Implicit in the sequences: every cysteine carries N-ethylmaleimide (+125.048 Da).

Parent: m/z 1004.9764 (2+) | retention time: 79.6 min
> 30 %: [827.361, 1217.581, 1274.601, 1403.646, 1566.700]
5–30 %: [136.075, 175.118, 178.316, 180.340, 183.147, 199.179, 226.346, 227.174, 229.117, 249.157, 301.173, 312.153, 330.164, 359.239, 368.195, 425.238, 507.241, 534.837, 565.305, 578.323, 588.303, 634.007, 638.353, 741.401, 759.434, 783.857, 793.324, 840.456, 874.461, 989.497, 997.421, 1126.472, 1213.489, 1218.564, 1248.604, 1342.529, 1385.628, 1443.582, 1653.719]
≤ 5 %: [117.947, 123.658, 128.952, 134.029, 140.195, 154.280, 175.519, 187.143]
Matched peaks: 175.12 -> y1; 359.24 -> y3; 759.43 -> y7; 874.46 -> y8; 989.50 -> y9; 1217.58 -> y11; 1274.60 -> y12; 1403.65 -> y13; 1566.70 -> y14; 783.86 -> y14^2; 229.12 -> b2; 330.16 -> b3; 1385.63 -> y13-18; 312.15 -> b3-18; 425.24 -> b4-18; 588.30 -> b5-18; 507.24 -> internal ETLY; 136.08 -> immonium Y
Candidate peptides:
  VETLYEGPMDDESAIAIR - 99%
Calculated monoisotopic mass: 2007.9459 Da | Precursor mass error: -3.8 ppm | Share of listed intensity explained: 51% | Backbone bonds with an ion: 11 of 17 | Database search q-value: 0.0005 | Observed mass: 2007.938 Da

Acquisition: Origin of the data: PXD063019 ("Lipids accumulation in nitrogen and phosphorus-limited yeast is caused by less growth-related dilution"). The study covers Yarrowia lipolytica and Rhodotorula toruloides. For digestion, trypsin was used. Fragmentation type: HCD.